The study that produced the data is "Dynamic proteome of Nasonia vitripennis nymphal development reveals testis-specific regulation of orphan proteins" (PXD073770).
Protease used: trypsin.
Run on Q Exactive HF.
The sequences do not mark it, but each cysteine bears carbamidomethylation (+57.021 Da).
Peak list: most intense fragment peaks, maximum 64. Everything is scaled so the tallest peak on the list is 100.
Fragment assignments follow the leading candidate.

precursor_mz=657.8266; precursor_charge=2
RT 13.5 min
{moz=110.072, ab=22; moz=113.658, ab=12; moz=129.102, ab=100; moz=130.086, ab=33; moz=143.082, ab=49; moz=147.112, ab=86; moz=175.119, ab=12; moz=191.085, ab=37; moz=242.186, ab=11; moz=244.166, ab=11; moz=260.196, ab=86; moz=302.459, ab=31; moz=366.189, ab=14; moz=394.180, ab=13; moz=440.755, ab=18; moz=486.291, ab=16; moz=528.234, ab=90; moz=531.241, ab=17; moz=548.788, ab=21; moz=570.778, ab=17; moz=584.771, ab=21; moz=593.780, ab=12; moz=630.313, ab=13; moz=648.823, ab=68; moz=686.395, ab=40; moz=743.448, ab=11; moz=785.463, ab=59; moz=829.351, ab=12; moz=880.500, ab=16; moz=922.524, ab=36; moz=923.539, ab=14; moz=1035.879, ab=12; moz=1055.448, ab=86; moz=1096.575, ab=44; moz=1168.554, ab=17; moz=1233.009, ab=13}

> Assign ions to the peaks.
y1 +K (147.11) | y2 +I (260.20) | y4 +PE (486.29) | y6 +RT (743.45) | y7 +H (880.50) | y7++ (440.76) | y9 +SE (1096.58) | y9++ (548.79) | b7 (829.35) | b9 +PE (1055.45) | b9++ (528.23) | b10 +I (1168.55) | b10++ (584.77) | y1-H2O (129.10) | y1-NH3 (130.09) | y2-H2O (242.19) | a2 (191.09) | precursor-H2O++ (648.82) | H immonium (110.07)

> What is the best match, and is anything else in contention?
SMSEHRTPEIK (almost certain, 99%)
Further peaks fit a co-eluting peptide: AGQHHVGGVNAIR, 2+, precursor 658.35. Ions: y1 (175.12) | b4 (394.18) | b5 (531.24) | b6 (630.31) | y7 (686.40) | y8 (785.46) | y9 (922.52)